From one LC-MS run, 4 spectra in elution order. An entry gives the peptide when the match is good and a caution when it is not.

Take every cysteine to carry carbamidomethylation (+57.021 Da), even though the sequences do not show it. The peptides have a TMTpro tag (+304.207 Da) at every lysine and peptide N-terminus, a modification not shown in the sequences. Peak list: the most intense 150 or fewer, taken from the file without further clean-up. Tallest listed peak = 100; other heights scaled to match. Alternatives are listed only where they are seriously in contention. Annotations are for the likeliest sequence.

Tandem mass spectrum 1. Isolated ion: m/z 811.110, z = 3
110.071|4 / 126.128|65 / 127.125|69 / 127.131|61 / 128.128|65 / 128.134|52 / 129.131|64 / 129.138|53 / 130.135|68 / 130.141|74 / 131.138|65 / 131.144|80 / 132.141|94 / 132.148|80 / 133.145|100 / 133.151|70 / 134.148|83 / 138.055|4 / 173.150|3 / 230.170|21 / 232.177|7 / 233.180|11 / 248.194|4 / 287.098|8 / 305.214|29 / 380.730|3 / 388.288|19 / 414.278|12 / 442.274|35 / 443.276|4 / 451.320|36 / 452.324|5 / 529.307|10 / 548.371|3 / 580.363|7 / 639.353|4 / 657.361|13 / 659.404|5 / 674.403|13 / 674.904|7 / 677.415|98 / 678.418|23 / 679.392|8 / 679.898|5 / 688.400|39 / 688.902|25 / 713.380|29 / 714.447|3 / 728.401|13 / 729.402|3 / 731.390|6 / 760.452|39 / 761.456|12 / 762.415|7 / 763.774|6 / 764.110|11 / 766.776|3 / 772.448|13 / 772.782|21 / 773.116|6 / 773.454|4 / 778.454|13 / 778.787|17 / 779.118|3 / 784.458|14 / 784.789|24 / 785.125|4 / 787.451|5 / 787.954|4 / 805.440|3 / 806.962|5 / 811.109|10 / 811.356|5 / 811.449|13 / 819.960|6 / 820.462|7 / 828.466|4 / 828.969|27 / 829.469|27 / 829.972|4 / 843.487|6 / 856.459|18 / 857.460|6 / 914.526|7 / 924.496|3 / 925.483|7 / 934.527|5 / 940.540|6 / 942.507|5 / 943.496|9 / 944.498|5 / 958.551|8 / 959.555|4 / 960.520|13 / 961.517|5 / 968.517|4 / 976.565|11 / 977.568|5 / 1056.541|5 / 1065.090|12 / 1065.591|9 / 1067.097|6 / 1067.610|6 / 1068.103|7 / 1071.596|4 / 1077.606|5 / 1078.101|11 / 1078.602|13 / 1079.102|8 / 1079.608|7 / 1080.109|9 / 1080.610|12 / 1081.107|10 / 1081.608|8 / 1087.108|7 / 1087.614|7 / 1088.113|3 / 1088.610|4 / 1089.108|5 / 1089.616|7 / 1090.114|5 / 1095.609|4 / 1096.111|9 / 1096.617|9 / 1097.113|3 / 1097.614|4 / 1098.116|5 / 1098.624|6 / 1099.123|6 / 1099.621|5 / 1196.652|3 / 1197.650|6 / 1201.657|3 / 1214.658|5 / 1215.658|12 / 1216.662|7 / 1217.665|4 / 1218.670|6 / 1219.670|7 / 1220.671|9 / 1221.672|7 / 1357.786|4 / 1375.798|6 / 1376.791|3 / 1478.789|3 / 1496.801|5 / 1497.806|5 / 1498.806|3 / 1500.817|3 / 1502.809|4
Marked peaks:
ion	m/z
tag reporter	133.145
y3	677.415
tag reporter	132.141
tag reporter	134.148
tag reporter	131.144
tag reporter	132.148
tag reporter	130.141
tag reporter	133.151
tag reporter	127.125
tag reporter	130.135
tag reporter	126.128
tag reporter	128.128
tag reporter	131.138
tag reporter	129.131
tag reporter	127.131
tag reporter	129.138
tag reporter	128.134
b7^2	688.400
y4-98	760.452
y1	451.320
b1	442.274
whole tag	305.214
b10-98^2 isotope	829.469
b10-98^2	828.969
b7^2 isotope	688.902
y3 isotope	678.418
b5	856.459
precursor-98^3 isotope	778.787
b3	657.361
precursor-98^3	778.454
precursor^3 isotope	811.449
b4	728.401
a1	414.278
y4-98 isotope	761.456
b2	529.307
precursor^3	811.109
b6	943.496
y6-98	958.551
b7-18^2	679.392
b6-18	925.483
y2	580.363
b7	1375.798
b5 isotope	857.460
b6 isotope	944.498
y3-18	659.404
y1 isotope	452.324
b7-18^2 isotope	679.898
b9^2	787.451
b3-18	639.353
imm H	110.071
b10-98^2 2nd isotope	829.972
y6-98 isotope	959.555
a5	828.466
b1 isotope	443.276
b7-18	1357.786
b9^2 isotope	787.954
precursor-98^3 2nd isotope	779.118
b4 isotope	729.402
y4-98^2	380.730
b7 isotope	1376.791
precursor-17^3	805.440
Top candidate: HSQAQSKPTT(ph)PEK
P(correct): 0.98
Alternatives: none in contention
Modifications: phosphorylation on T10
Calculated mass: 2430.3090 Da
Order not shown by the fragments: P8-T9

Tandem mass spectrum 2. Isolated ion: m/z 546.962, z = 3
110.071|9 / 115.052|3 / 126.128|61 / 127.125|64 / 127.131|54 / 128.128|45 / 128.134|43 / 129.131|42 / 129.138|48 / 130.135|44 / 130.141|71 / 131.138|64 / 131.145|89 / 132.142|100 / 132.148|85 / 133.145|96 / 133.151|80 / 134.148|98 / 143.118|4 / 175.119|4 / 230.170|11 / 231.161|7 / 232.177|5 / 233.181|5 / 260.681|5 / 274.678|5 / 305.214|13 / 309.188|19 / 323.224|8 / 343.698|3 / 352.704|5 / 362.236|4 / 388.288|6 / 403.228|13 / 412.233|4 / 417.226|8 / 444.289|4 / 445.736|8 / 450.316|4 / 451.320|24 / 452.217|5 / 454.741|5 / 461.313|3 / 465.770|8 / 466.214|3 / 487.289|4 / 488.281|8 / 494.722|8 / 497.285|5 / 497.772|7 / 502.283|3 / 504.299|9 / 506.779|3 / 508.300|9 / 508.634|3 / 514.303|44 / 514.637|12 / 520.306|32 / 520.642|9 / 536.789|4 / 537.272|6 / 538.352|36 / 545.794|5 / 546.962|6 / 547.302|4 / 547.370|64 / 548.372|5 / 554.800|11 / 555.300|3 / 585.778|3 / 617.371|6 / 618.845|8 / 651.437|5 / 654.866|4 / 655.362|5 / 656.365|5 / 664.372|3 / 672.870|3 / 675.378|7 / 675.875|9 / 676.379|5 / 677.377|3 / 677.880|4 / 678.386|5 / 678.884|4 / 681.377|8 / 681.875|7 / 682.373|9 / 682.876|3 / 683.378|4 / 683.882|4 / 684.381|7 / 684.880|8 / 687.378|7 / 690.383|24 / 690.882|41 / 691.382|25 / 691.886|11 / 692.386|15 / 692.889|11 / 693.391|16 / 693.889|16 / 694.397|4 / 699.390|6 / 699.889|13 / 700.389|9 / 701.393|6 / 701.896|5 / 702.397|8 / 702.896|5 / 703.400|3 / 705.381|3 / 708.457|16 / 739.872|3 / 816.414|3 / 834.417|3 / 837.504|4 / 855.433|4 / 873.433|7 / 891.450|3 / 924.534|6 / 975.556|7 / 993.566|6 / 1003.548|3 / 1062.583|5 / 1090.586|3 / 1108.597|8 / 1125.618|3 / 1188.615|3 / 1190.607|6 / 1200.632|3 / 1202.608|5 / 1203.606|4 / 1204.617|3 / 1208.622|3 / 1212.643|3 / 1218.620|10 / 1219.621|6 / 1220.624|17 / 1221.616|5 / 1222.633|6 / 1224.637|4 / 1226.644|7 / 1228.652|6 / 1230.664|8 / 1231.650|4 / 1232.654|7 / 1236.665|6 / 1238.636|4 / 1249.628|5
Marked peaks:
ion	m/z
tag reporter	132.142
tag reporter	134.148
tag reporter	133.145
tag reporter	131.145
tag reporter	132.148
tag reporter	133.151
tag reporter	130.141
tag reporter	127.125
tag reporter	131.138
tag reporter	126.128
tag reporter	127.131
tag reporter	129.138
tag reporter	128.128
tag reporter	130.135
precursor-98^3	514.303
tag reporter	128.134
tag reporter	129.131
y2	538.352
y1	451.320
b3-98^2	309.188
y4	708.457
whole tag	305.214
precursor-98^3 isotope	514.637
b6-98^2	445.736
b5-98^2	417.226
b6^2	494.722
b1^2	231.161
precursor^3	546.962
y6	924.534
b3-98	617.371
b4-98^2	352.704
y3	651.437
b2^2	274.678
y7-98^2	497.285
precursor^3 isotope	547.302
y5	837.504
b7-98^2	502.283
b8-98	1090.586
b1	461.313
b5^2	466.214
b7-98	1003.548
b8-18^2	585.778
Top candidate: RSS(ph)SEGLSK
P(correct): 0.95
Alternatives: none in contention
Modifications: phosphorylation on S3
Calculated mass: 1637.8635 Da
Order not shown by the fragments: none

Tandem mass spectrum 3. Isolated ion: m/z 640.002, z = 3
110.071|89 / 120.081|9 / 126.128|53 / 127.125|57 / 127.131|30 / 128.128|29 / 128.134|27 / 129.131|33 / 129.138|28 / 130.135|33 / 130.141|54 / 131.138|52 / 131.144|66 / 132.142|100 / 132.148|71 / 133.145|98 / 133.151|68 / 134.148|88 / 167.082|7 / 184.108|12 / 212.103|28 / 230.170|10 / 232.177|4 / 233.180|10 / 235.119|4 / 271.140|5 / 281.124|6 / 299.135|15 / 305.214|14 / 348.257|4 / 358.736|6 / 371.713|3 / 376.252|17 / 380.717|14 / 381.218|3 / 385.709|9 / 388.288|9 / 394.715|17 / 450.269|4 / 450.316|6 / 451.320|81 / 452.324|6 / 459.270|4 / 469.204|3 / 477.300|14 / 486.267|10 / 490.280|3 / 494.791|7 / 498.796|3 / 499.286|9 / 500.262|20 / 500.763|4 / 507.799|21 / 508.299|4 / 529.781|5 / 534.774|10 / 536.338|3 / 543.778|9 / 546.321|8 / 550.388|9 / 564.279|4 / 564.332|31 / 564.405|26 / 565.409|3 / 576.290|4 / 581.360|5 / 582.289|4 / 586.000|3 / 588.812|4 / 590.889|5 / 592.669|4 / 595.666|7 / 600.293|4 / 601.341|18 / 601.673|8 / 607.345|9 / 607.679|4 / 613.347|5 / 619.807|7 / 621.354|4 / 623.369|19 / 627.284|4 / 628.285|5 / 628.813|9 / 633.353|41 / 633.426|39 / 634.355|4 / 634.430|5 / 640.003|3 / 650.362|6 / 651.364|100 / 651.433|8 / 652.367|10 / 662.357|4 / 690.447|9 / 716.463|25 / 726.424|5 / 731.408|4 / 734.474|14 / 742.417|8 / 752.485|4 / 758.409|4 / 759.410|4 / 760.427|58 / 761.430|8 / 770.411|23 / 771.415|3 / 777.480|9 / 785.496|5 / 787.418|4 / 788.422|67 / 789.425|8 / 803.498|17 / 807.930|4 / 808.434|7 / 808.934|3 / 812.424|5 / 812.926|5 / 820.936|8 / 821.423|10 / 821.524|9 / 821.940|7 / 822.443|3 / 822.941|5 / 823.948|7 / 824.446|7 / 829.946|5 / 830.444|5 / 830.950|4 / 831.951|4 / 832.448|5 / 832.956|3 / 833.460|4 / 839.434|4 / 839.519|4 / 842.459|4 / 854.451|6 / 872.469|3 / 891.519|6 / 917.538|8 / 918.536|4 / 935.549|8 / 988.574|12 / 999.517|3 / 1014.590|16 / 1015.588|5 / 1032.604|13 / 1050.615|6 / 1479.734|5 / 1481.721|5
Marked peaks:
ion	m/z
b4	651.364
tag reporter	132.142
tag reporter	133.145
imm H	110.071
tag reporter	134.148
y1	451.320
tag reporter	132.148
tag reporter	133.151
b5	788.422
tag reporter	131.144
a5	760.427
tag reporter	127.125
tag reporter	130.141
tag reporter	126.128
tag reporter	131.138
b4-18	633.353
y3-98	633.426
tag reporter	129.131
tag reporter	130.135
b3	564.332
tag reporter	127.131
tag reporter	128.128
int. PN	212.103
tag reporter	129.138
tag reporter	128.134
y2	564.405
b5-18	770.411
b7^2	500.262
a4	623.369
b1	376.252
b5^2	394.715
int. PNS	299.135
b2	477.300
whole tag	305.214
y4-98	734.474
y7-98	1032.604
int. PN-28	184.108
b8-18^2	534.774
b4 isotope	652.367
b10-98^2	628.813
b8^2	543.778
precursor-98^3	607.345
b5-18^2	385.709
y6-98	935.549
b3-18	546.321
b5 isotope	789.425
a5 isotope	761.430
y1 isotope	452.324
int. PNS-18	281.124
y4	832.448
y3-98 isotope	634.430
precursor-98^3 isotope	607.679
int. HP	235.119
b7^2 isotope	500.763
y3	731.408
b4-18 isotope	634.355
a1	348.257
a3	536.338
precursor^3	640.003
b7	999.517
y2 isotope	565.409
b5-18 isotope	771.415
Top candidate: ATSSHPNSTS(ph)LK
P(correct): 0.75
Alternatives: ATSSHPNST(ph)SLK 0.15; ATSSHPNS(ph)TSLK 0.05
Positional isomers that this scan does not fully resolve.

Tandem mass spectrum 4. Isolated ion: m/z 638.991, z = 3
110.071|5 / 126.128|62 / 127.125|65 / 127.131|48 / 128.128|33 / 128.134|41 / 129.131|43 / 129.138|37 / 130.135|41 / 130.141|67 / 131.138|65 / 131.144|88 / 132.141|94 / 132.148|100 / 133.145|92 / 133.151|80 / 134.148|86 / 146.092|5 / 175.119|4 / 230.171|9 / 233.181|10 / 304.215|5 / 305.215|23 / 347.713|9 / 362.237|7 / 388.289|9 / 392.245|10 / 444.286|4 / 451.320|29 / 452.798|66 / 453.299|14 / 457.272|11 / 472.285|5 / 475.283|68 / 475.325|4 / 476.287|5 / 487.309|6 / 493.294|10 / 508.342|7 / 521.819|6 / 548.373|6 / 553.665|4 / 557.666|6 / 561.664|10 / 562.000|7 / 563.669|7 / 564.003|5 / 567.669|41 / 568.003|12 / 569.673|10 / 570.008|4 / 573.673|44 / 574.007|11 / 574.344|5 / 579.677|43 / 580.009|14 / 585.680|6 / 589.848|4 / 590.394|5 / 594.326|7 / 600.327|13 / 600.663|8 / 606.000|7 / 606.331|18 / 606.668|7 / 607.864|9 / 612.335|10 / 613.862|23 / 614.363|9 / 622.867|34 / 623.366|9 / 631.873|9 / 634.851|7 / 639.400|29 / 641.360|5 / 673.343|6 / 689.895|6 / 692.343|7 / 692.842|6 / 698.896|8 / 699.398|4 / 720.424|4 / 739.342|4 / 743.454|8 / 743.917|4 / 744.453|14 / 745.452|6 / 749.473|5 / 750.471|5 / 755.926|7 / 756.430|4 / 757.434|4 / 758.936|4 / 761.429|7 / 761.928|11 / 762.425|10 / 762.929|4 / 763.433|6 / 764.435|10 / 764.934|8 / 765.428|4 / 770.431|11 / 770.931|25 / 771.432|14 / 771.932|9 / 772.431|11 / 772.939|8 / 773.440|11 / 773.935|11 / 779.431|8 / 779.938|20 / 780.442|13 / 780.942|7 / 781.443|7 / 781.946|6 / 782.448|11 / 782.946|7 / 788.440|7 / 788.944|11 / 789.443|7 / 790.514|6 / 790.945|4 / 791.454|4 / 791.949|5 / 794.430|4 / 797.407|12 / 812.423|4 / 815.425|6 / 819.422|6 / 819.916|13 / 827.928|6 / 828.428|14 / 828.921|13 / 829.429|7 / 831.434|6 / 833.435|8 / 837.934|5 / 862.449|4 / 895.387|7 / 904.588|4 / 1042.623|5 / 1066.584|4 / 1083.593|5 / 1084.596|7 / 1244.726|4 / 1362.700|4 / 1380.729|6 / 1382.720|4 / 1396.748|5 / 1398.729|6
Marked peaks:
ion	m/z
tag reporter	132.148
tag reporter	132.141
tag reporter	133.145
tag reporter	131.144
tag reporter	134.148
tag reporter	133.151
b2-98	475.283
tag reporter	130.141
y5^2	452.798
tag reporter	127.125
tag reporter	131.138
tag reporter	126.128
tag reporter	127.131
tag reporter	129.131
tag reporter	130.135
tag reporter	128.134
tag reporter	129.138
y9-98^2	622.867
tag reporter	128.128
y1	451.320
whole tag	305.215
precursor-98^3	606.331
y5^2 isotope	453.299
b1	392.245
y9-98^2 isotope	623.366
precursor-98^3 isotope	606.668
y4-17	790.514
y6-98^2	487.309
b2-98 isotope	476.287
y2-17	590.394
y2^2	304.215
y9-98	1244.726
y5	904.588
y5-17^2	444.286
b4-18	739.342
Top candidate: ST(ph)PSSS(ph)PSLRK
P(correct): 0.75
Alternatives: ST(ph)PS(ph)SSPSLRK 0.10; STPSS(ph)S(ph)PSLRK 0.05
Positional isomers that this scan does not fully resolve.

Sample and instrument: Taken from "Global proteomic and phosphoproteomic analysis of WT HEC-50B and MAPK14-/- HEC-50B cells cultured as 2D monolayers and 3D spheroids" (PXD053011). The origin of the sample is Homo sapiens. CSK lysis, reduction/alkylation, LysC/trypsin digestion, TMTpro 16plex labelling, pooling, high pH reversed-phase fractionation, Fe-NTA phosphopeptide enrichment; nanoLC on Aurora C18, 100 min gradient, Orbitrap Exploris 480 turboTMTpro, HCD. Sample conditions: strain: HEC-50B; material: cells; time: 12 days culture; extract: phosphopeptides (Fe-NTA enrichment); mixed conditions: wild type and MAPK14 knockout, 2D monolayer and 3D spheroid; fraction: 1. Proteolytic enzyme: trypsin. How were the spectra acquired? On Orbitrap Exploris 480, using HCD.